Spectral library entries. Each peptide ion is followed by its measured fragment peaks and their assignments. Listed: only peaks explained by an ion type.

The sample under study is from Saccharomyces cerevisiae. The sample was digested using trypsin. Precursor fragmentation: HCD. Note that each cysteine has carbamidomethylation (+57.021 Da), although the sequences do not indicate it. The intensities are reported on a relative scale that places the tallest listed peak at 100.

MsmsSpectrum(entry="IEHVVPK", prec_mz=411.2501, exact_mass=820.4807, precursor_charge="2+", peakList={
    72.081: (31, "immonium V"),
    84.045: (11, "immonium E-H2O"),
    84.081: (38, "immonium K-NH3"),
    86.097: (100, "immonium L/I"),
    102.056: (9, "immonium E"),
    110.072: (26, "immonium H"),
    129.103: (49, "y1-H2O"),
    130.087: (22, "y1-NH3"),
    147.114: (43, "y1"),
    215.141: (7, "a2"),
    226.157: (4, "y2-H2O"),
    244.168: (17, "y2"),
    290.187: (11, "y5^2"),
    336.207: (8, "int(HVV)"),
    343.238: (5, "y3"),
    345.704: (3, "y6-H2O^2"),
    366.181: (7, "int(EHV)"),
    380.197: (10, "b3"),
    465.250: (4, "int(EHVV)"),
    479.267: (15, "b4"),
    579.367: (3, "y5")
})
Confidence in the match: very strong, 98%

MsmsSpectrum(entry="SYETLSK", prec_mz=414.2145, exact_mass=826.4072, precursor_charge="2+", peakList={
    74.061: (17, "immonium T"),
    84.045: (14, "immonium E-H2O"),
    84.081: (74, "immonium K-NH3"),
    86.097: (100, "immonium L/I"),
    101.108: (4, "immonium K"),
    102.056: (6, "immonium E"),
    129.103: (55, "y1-H2O"),
    130.087: (39, "y1-NH3"),
    136.077: (37, "immonium Y"),
    147.114: (45, "y1"),
    216.136: (7, "y2-H2O"),
    223.110: (95, "a2"),
    234.147: (30, "y2"),
    251.105: (6, "b2"),
    347.233: (9, "y3"),
    448.281: (9, "y4"),
    559.314: (9, "y5-H2O"),
    577.324: (16, "y5")
})
Confidence in the match: very strong, 99%

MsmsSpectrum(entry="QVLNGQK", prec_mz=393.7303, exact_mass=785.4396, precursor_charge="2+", peakList={
    72.081: (26, "immonium V"),
    84.045: (28, "immonium Q-NH3"),
    84.081: (48, "immonium K-NH3"),
    86.097: (100, "immonium L/I"),
    87.056: (5, "immonium N"),
    101.072: (19, "a1"),
    101.108: (2, "immonium K"),
    129.103: (69, "y1-H2O"),
    130.087: (32, "y1-NH3"),
    147.114: (43, "y1"),
    158.094: (5, "int(GQ-CO)"),
    172.073: (4, "int(NG)"),
    186.089: (5, "int(GQ)"),
    200.141: (25, "a2"),
    210.126: (19, "b2-H2O"),
    211.109: (5, "b2-NH3"),
    228.136: (10, "b2"),
    257.163: (6, "y2-H2O"),
    258.147: (16, "y2-NH3"),
    275.174: (5, "y2"),
    285.159: (7, "int(LNG)"),
    300.133: (6, "int(NGQ)"),
    315.169: (7, "y3-NH3"),
    323.211: (9, "b3-H2O"),
    332.197: (19, "y3"),
    384.725: (22, "parent-H2O^2"),
    413.218: (3, "int(LNGQ)"),
    429.214: (19, "y4-NH3"),
    437.255: (4, "b4-H2O"),
    446.240: (33, "y4"),
    494.277: (12, "b5-H2O"),
    495.261: (2, "b5-NH3"),
    542.299: (13, "y5-NH3"),
    559.325: (30, "y5"),
    622.336: (6, "b6-H2O"),
    658.394: (4, "y6")
})
Confidence in the match: very strong, 99%

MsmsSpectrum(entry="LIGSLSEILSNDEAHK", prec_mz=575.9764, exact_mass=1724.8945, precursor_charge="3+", peakList={
    110.072: (5, "immonium H"),
    129.103: (10, "y1-H2O"),
    130.087: (5, "y1-NH3"),
    143.119: (4, "int(IG-CO)"),
    147.114: (14, "y1"),
    171.114: (4, "int(IG)"),
    173.130: (10, "int(SL-CO)"),
    183.114: (5, "int(SL-H2O)"),
    199.182: (100, "a2"),
    201.125: (13, "int(SL)"),
    217.084: (8, "int(SE)"),
    227.177: (19, "b2"),
    240.136: (25, "int(IGS-H2O)"),
    258.147: (10, "int(IGS)"),
    266.163: (5, "y2-H2O"),
    284.174: (14, "y2"),
    312.158: (5, "int(LSE-H2O)"),
    330.169: (10, "int(LSE)"),
    345.180: (5, "int(GSLS)"),
    353.222: (4, "b4-H2O"),
    355.212: (6, "y3"),
    371.232: (4, "b4"),
    417.200: (3, "int(SLSE)"),
    443.254: (4, "int(LSEI)"),
    457.222: (4, "y8^2"),
    484.256: (7, "y4"),
    599.283: (7, "y5"),
    621.807: (10, "y11^2"),
    672.399: (4, "a7"),
    678.349: (4, "y12^2"),
    682.382: (8, "b7-H2O"),
    700.393: (10, "b7"),
    713.327: (17, "y6"),
    741.372: (3, "y14-H2O^2"),
    741.869: (3, "y14-NH3^2"),
    750.377: (22, "y14^2"),
    782.349: (5, "y7-H2O"),
    783.339: (3, "y7-NH3"),
    800.360: (70, "y7"),
    806.918: (4, "y15^2"),
    896.421: (3, "y8-NH3"),
    913.444: (64, "y8"),
    1026.529: (26, "y9"),
    1155.572: (12, "y10"),
    1242.605: (17, "y11")
})
Confidence in the match: very strong, 99%

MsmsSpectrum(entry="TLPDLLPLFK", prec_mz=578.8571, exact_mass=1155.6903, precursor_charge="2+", peakList={
    84.081: (4, "immonium K-NH3"),
    86.097: (53, "immonium L/I"),
    120.082: (30, "immonium F"),
    129.103: (7, "y1-H2O"),
    130.087: (9, "y1-NH3"),
    147.114: (13, "y1"),
    185.093: (6, "int(PD-CO)"),
    187.146: (100, "a2"),
    197.130: (3, "b2-H2O"),
    211.146: (7, "int(LP)"),
    213.089: (24, "int(PD)"),
    215.141: (21, "b2"),
    294.183: (15, "y2"),
    326.174: (24, "int(LPD)"),
    358.216: (7, "int(PLF)"),
    407.270: (4, "y3"),
    439.258: (13, "int(LPDL)"),
    471.791: (94, "y8^2"),
    486.309: (4, "y4-H2O"),
    504.323: (67, "y4"),
    536.316: (4, "int(PDLLP)"),
    617.408: (10, "y5"),
    649.397: (6, "int(PDLLPL)"),
    730.493: (22, "y6"),
    845.520: (48, "y7"),
    942.573: (53, "y8")
})
Confidence in the match: very strong, 99%